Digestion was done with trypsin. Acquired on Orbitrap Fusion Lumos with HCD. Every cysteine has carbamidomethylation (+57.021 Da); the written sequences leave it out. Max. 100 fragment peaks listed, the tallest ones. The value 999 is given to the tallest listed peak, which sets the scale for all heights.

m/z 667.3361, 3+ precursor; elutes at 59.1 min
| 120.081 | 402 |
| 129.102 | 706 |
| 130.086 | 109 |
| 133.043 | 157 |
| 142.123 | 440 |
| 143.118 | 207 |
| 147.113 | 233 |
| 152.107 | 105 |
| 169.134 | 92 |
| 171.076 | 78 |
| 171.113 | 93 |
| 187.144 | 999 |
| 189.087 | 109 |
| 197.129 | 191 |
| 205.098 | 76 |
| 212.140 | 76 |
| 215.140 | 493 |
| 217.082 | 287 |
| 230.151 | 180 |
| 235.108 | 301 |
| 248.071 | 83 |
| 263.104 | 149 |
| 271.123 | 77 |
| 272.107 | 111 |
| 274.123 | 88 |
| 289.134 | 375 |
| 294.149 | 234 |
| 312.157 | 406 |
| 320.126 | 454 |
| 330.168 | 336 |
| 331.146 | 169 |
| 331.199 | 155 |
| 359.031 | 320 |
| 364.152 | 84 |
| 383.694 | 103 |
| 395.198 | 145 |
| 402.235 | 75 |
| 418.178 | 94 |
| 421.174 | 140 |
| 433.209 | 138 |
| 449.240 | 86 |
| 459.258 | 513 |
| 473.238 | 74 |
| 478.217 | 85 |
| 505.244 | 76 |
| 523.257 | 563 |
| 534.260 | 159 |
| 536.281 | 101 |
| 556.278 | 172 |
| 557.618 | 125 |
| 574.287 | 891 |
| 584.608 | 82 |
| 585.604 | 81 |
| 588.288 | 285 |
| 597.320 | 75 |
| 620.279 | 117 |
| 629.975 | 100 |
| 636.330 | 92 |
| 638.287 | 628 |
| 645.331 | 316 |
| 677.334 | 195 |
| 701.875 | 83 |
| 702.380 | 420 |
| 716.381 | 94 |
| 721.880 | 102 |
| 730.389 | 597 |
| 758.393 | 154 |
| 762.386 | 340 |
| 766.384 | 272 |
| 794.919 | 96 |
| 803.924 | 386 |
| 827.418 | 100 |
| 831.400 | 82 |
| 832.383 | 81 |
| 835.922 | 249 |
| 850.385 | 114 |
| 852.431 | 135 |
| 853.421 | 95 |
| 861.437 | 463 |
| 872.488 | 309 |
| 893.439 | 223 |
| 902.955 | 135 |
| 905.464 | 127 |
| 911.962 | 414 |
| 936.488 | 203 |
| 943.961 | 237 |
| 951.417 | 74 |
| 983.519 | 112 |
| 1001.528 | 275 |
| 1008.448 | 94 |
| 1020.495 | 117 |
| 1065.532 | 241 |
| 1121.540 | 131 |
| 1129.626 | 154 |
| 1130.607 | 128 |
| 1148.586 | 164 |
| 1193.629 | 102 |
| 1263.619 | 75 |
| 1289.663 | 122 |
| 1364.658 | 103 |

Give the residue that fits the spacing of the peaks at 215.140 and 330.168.
The residue mass of aspartate (D) is 115.027, which matches the gap of 115.028.

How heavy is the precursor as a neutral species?
Neutral mass: 1998.986 Da; formula: (m/z − 1.00728) × 3.

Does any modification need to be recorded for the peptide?
Yes. The peptide carries the following: oxidation on M17.

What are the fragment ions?
y1 at 147.113, y2 at 294.149, y3 at 395.198, y5 at 523.257, y6 at 638.287, y7 at 766.384, y7^2 at 383.694, y9 at 936.488, y10 at 1065.532, y11 at 1193.629, y11^2 at 597.320, y12^2 at 677.334, y14^2 at 762.386, y15^2 at 835.922, y15^3 at 557.618, y16^2 at 893.439, y17^2 at 943.961, b2 at 215.140, b3 at 330.168, b5 at 534.260, b10 at 1121.540, y1-H2O at 129.102, y1-NH3 at 130.086, y2-CH4SO at 230.151, y3-CH4SO at 331.199, y4-CH4SO at 402.235, y5-CH4SO at 459.258, y5-H2O at 505.244, y6-CH4SO at 574.287, y6-H2O at 620.279, y7-CH4SO at 702.380, y9-CH4SO at 872.488, y10-CH4SO at 1001.528, y11-CH4SO at 1129.626, y12-CH4SO at 1289.663, y12-CH4SO^2 at 645.331, y14-CH4SO^2 at 730.389, y15-CH4SO^2 at 803.924, y15-NH3^2 at 827.418, y16-CH4SO^2 at 861.437, y17-CH4SO^2 at 911.962, b2-H2O at 197.129, b3-H2O at 312.157, a2 at 187.144, DFG internal at 320.126, GLC internal at 331.146, TDF internal at 364.152, CKE internal at 418.178, TDFG internal at 421.174, DFGL internal at 433.209, FGLC internal at 478.217, imm(F) at 120.081, imm(C(cam)) at 133.043

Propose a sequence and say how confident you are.
ITDFGLCKEGIKDGATM(+15.99)K
Certainty: very strong, 99%